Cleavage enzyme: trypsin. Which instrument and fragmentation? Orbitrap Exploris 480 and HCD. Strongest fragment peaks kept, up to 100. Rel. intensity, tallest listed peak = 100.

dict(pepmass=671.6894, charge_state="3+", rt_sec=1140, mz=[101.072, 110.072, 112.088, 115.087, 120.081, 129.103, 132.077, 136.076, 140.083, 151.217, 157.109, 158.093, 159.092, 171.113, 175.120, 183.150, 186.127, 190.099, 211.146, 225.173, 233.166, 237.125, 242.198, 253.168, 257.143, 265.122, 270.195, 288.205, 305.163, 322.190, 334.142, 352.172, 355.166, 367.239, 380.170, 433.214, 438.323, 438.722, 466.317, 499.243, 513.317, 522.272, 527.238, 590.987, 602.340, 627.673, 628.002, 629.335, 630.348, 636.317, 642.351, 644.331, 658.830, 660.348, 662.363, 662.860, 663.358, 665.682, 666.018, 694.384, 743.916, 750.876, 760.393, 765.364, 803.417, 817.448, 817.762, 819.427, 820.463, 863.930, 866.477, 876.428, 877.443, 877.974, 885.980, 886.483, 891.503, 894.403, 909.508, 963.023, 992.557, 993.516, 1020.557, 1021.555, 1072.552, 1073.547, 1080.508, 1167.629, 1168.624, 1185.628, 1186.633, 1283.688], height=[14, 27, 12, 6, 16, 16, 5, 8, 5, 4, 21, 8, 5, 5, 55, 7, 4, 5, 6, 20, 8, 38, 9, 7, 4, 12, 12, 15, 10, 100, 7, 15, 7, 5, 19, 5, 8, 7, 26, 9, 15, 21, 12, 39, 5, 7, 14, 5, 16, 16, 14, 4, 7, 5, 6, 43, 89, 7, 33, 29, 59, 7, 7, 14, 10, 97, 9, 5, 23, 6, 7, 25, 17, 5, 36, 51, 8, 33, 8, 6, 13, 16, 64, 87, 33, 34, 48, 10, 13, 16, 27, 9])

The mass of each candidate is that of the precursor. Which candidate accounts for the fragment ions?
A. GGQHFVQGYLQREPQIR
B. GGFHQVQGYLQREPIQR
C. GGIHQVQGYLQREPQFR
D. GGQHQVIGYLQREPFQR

Select A (GGQHFVQGYLQREPQIR).

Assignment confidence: 99%
Ion assignments:
175.120 y1 +R
288.205 y2 +I
513.317 y4 +PQ
630.348 y10²⁺
694.384 y11²⁺ +Q
743.916 y12²⁺ +V
817.448 y13²⁺ +F
885.980 y14²⁺ +H
590.987 y14³⁺
380.170 b4
527.238 b5 +F
750.876 b13²⁺
157.109 y1-H2O
158.093 y1-NH3
352.172 a4
499.243 a5
665.682 precursor-H2O³⁺
666.018 precursor-NH3³⁺
355.166 internal-EPQ
101.072 imm. Q
110.072 imm. H
112.088 imm. R-NH3
120.081 imm. F
136.076 imm. Y
886.483 y14²⁺ 13C
Likely interfering peptide: RLPVPQEAEFR (2+, m/z 671.37): b2 270.195, y2 322.190, b4 466.317, y4 522.272, y7 876.428, b9 1020.557, y9 1072.552, b10 1167.629, y10 1185.628